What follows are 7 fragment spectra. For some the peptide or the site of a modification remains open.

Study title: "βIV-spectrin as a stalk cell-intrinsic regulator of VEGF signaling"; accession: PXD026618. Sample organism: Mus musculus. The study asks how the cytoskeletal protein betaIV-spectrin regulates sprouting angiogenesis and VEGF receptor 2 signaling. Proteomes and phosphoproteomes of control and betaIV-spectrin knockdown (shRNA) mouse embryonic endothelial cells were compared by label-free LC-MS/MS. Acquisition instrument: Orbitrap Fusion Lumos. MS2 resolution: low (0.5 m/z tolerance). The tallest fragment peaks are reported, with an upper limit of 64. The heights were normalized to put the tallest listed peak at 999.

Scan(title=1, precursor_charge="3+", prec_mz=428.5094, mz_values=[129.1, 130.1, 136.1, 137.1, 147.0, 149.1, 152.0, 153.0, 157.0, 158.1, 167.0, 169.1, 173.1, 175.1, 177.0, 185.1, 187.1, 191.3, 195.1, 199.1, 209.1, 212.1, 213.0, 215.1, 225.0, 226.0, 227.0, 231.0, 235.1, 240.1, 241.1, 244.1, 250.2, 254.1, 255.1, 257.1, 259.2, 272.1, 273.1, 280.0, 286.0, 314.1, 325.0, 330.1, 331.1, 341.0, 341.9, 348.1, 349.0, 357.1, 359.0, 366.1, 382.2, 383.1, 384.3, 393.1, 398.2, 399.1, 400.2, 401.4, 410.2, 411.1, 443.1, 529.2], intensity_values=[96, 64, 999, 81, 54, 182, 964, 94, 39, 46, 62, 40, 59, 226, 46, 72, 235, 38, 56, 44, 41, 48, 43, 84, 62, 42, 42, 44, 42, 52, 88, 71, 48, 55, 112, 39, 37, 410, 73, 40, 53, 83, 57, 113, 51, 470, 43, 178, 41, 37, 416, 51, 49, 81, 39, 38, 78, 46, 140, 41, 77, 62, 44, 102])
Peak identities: {"y1+": 175.1, "a2+": 187.1, "b2+": 215.1, "y2-NH3+": 255.1, "y2+": 272.1, "b5++": 314.1, "b3+": 330.1, "y3+": 400.2, "y3+ M+1": 401.4, "y4+": 529.2}
ID: TLDS[+79.9663]EEEQPR (0.85) / T[+79.9663]LDSEEEQPR (0.15)
The peaks do not settle the modification site.
Measured neutral mass: 1282.506 Da
Order not fixed by the main ion series: T1-L2, S4-E5

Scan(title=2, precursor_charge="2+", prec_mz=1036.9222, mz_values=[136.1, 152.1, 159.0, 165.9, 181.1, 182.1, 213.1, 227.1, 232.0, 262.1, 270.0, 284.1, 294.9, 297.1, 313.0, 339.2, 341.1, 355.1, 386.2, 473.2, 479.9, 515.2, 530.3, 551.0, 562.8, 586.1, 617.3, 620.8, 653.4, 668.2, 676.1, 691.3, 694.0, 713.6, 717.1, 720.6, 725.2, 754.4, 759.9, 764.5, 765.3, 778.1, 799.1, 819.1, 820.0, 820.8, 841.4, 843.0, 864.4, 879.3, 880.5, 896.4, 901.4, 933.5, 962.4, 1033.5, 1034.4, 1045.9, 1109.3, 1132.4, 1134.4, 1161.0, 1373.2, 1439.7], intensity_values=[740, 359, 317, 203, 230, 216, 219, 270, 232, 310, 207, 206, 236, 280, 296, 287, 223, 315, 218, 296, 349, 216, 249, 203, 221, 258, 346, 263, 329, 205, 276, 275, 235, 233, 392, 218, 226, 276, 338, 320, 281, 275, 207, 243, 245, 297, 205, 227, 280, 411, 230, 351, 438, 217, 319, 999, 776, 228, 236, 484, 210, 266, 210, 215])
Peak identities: none
ID: not identified
Measured neutral mass: 2071.830 Da

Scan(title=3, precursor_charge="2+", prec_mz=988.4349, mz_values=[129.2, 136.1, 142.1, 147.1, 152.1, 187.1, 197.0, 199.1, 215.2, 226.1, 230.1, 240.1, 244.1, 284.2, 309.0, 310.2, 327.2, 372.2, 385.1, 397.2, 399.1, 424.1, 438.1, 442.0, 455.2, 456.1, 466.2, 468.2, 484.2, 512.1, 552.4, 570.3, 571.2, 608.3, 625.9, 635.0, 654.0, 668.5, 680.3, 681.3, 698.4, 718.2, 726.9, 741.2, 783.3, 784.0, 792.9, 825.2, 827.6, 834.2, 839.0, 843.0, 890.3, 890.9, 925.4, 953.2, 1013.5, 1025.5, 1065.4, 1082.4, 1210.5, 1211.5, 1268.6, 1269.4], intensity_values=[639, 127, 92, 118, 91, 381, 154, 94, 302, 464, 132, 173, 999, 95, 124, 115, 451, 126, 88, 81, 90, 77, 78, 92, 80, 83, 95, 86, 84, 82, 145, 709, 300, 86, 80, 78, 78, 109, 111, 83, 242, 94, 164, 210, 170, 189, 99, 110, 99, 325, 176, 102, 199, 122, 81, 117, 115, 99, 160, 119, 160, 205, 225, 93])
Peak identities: {"y1-H2O+": 129.2, "y1+": 147.1, "a2+": 187.1, "b2-H2O+": 197.0, "b2+": 215.2, "y2-H2O+": 226.1, "y2+": 244.1, "y3+": 372.2, "b4-H3PO4+": 397.2, "y4-H2O+": 455.2, "b5-H3PO4+": 512.1, "y5-H2O+": 552.4, "y5+": 570.3, "y5+ M+1": 571.2, "y12-H3PO4++": 635.0, "y6+": 698.4, "y7+": 827.6, "y9+": 1013.5, "y11-H3PO4+": 1211.5, "y12-H3PO4+": 1268.6}
ID: LTLS[+79.9663]DGES[+79.9663]GEEKPTKPK (0.95)
Measured neutral mass: 1974.855 Da
Order not fixed by the main ion series: L1-T2, L3-S8, G9-E10, P13-T14

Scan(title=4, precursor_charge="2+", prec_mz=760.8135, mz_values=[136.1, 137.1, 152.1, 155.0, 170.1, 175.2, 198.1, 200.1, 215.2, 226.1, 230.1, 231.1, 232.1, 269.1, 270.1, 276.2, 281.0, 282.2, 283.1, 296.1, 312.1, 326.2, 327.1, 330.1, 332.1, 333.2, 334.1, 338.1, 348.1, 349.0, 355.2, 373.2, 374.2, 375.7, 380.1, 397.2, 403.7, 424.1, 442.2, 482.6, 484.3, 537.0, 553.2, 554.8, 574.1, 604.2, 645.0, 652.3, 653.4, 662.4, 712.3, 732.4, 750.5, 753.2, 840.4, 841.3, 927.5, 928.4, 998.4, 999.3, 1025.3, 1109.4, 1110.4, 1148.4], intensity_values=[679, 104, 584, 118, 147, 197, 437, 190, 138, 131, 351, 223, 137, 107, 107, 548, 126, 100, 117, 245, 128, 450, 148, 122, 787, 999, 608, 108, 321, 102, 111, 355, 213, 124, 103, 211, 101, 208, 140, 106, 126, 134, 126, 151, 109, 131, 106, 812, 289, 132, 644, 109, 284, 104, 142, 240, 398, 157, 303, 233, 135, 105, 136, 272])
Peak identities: none
ID: no reliable match
Measured neutral mass: 1519.612 Da

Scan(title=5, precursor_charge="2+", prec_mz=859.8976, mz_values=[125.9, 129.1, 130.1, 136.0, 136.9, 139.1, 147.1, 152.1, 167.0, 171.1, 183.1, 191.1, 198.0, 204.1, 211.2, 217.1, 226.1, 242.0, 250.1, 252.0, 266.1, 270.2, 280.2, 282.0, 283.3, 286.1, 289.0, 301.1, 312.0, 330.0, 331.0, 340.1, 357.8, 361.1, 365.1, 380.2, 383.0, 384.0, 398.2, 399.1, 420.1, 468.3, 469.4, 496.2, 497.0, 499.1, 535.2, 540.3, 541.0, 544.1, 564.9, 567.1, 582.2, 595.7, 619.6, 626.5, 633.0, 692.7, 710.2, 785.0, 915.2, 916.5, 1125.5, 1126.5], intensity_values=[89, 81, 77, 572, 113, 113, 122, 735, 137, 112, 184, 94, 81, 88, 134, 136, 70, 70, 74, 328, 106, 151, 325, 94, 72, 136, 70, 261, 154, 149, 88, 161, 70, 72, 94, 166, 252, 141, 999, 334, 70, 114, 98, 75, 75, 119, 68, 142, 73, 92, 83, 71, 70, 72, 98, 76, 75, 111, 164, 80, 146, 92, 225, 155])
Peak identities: {"y1-H2O+": 129.1, "y1+": 147.1, "y2+": 204.1, "b2+": 217.1, "y3-H2O+": 283.3, "b3-H3PO4+": 286.1, "y3+": 301.1, "y4-H2O+": 380.2, "b4-H3PO4+": 383.0, "b3+": 384.0, "y4+": 398.2, "y4+ M+1": 399.1, "b5-H3PO4+": 496.2, "y5+": 499.1, "y11+": 1125.5, "y11+ M+1": 1126.5}
ID: TDS[+79.9663]PLPLEEASTPPGK (0.98)
Measured neutral mass: 1717.781 Da
Order not fixed by the main ion series: T1-D2, P4-L5, P6-S11

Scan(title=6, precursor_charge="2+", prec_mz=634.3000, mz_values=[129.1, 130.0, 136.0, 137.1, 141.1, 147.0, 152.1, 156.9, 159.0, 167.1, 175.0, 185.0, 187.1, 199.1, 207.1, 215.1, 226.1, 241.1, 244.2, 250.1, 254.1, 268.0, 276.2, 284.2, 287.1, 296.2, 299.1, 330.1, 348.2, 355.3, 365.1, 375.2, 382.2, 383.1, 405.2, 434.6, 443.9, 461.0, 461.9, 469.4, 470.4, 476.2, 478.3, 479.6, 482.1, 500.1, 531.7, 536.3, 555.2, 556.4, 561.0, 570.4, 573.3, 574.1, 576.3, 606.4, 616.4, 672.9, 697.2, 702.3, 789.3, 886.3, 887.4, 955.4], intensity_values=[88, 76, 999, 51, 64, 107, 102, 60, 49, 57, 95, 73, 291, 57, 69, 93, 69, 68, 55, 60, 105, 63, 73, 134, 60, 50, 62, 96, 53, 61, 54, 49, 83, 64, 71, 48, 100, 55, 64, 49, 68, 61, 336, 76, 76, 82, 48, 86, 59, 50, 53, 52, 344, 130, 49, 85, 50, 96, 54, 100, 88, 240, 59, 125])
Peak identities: {"y1+": 175.0, "a2+": 187.1, "b2+": 215.1, "y2+": 276.2, "b3-H3PO4+": 284.2, "y3+": 375.2, "b3+": 382.2, "y8++": 443.9, "b4-H2O+": 461.0, "y4+": 476.2, "y9-H3PO4++": 478.3, "y5+": 573.3, "y5+ M+1": 574.1, "y6+": 702.3, "y7+": 789.3, "y8+": 886.3, "y8+ M+1": 887.4, "y9-H3PO4+": 955.4}
ID: TLS[+79.9663]PSEPTVTR (0.99)
Measured neutral mass: 1266.585 Da
Order not fixed by the main ion series: T1-L2

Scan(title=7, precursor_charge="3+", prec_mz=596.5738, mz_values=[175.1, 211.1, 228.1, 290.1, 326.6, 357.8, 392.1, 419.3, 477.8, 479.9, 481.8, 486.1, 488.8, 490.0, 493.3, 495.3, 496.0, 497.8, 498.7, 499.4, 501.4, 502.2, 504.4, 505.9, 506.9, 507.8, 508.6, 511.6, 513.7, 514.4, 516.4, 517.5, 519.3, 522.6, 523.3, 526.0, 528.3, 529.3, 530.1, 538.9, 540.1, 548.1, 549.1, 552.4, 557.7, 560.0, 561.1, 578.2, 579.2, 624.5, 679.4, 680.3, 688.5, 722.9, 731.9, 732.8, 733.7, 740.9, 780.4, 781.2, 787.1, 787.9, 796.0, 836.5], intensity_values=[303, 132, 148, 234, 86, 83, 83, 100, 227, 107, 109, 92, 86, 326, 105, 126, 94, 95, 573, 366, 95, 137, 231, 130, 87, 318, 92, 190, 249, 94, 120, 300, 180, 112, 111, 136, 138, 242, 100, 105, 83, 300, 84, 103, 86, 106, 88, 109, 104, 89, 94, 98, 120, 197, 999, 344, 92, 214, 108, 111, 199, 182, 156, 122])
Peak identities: {"y1+": 175.1, "b2-NH3+": 211.1, "b2+": 228.1, "y2+": 290.1, "y3+": 419.3, "b9-H3PO4++": 514.4, "y4+": 548.1, "y4+ M+1": 549.1, "y12-H3PO4++": 731.9}
ID: VQSQEET[+79.9663]RSDEEDR (0.55) / VQS[+79.9663]QEETRSDEEDR (0.30) / VQSQEETRS[+79.9663]DEEDR (0.10)
The peaks do not settle the modification site.
Measured neutral mass: 1786.700 Da